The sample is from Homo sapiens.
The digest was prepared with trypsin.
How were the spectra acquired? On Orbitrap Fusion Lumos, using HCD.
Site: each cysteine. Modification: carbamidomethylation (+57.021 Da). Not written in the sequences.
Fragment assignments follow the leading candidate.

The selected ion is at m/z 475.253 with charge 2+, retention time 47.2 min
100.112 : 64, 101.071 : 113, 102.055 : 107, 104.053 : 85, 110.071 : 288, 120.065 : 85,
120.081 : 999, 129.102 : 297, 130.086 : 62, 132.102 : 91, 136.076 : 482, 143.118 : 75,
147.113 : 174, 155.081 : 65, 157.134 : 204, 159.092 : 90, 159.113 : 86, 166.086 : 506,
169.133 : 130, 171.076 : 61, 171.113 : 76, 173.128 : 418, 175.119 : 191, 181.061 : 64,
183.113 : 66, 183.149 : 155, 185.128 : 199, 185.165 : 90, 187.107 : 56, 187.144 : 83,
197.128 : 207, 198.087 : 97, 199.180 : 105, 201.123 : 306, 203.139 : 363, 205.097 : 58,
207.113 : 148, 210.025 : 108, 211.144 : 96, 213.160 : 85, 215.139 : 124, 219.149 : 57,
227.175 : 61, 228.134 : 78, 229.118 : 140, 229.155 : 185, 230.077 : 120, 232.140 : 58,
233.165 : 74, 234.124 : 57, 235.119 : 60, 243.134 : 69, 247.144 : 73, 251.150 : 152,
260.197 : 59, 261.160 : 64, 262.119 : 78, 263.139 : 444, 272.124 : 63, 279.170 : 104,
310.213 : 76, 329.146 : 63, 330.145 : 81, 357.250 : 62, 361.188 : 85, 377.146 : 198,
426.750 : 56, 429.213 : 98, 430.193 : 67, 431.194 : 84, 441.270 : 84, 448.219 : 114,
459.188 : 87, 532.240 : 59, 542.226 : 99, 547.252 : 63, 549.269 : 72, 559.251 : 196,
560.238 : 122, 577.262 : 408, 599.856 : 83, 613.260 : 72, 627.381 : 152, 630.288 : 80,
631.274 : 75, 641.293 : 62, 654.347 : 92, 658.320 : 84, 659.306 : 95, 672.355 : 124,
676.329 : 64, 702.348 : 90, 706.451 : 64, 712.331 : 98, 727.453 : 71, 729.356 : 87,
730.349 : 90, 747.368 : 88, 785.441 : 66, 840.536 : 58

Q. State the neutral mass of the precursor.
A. It comes to 948.491 Da, via (m/z − 1.00728) × 2.

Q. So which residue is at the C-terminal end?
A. A, alanine.

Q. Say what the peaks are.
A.
203.14	y2 +LA
201.12	b2 +TV
430.19	b4 +DN
577.26	b5 +F
676.33	b6 +V
747.37	b7 +A
185.13	y2-H2O
183.11	b2-H2O
559.25	b5-H2O
560.24	b5-NH3
658.32	b6-H2O
659.31	b6-NH3
729.36	b7-H2O
173.13	a2
549.27	a5
329.15	VDN internal
361.19	NFV internal
377.15	DNF internal
120.08	F immonium

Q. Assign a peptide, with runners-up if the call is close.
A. TVDNFVALA
How sure: 0.98

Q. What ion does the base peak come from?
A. Peak at m/z 120.081, assigned F immonium: the immonium ion of phenylalanine.

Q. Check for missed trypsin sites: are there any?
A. The peptide contains none.

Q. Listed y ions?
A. y2.

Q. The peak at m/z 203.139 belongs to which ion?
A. m/z 203.139 is assigned as y2, that is, the last 2 residues (LA), charge 1+.